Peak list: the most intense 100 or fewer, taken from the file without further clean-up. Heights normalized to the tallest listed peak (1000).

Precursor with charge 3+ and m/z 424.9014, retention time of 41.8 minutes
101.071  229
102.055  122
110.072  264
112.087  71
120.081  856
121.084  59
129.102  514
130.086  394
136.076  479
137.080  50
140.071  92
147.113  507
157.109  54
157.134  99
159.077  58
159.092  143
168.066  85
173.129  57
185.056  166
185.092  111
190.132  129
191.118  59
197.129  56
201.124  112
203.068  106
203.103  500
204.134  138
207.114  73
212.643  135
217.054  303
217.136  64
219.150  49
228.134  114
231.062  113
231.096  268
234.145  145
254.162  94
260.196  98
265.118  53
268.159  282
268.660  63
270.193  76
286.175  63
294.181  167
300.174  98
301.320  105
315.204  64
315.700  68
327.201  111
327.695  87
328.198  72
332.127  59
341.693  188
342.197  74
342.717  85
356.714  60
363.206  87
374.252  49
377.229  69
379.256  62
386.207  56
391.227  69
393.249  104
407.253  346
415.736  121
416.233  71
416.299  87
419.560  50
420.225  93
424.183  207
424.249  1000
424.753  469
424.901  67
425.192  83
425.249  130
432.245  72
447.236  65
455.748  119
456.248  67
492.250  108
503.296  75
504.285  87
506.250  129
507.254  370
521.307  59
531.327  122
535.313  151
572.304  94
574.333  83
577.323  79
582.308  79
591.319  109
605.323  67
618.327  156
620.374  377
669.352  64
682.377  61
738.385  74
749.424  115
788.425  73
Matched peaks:
147.113	y1+
260.196	y2+
363.206	y3+
492.250	y4+
591.319	y5+
738.385	y6+
270.193	b2+
407.253	b3+
535.313	b4+
268.159	b4++
682.377	b5+
341.693	b5++
391.227	b6++
455.748	b7++
507.254	b8++
129.102	y1-H2O+
130.086	y1-NH3+
447.236	b7-NH3++
379.256	a3+
424.901	prec+++
332.127	internal VEC
101.071	imm Q
102.055	imm E
110.072	imm H
112.087	imm R-NH3
120.081	imm F
121.084	imm F M+1
268.660	b4++ M+1
342.197	b5++ M+1
456.248	b7++ M+1
Suggested sequence: RIHQFVECLK (confident, 99%)
Modifications: none; Chemical formula: C57H93N17O14S; Explained intensity: 38%; Backbone bonds with an ion: 8 of 9; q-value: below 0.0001; Source protein: Monoacylglycerol lipase ABHD6 (Abhd6, Q8R2Y0); Position in protein: 127-136; Neutral mass: 1271.682 Da
Another precursor seems to contribute: TEVQVFK (2+, m/z 425.74): b2+ 231.096, y2+ 294.181, y3+ 393.249, y4+ 521.307, y5+ 620.374, y6+ 749.424

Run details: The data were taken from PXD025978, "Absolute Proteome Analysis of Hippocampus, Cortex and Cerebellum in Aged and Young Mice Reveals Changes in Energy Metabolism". Organism: Mus musculus. Sample conditions: strain: C57BL/10J; extract: SDS lysate, MED FASP LysC and trypsin digest. The enzyme used for digestion was trypsin. The mass spectrometer used was Q Exactive HF, with HCD as the fragmentation method.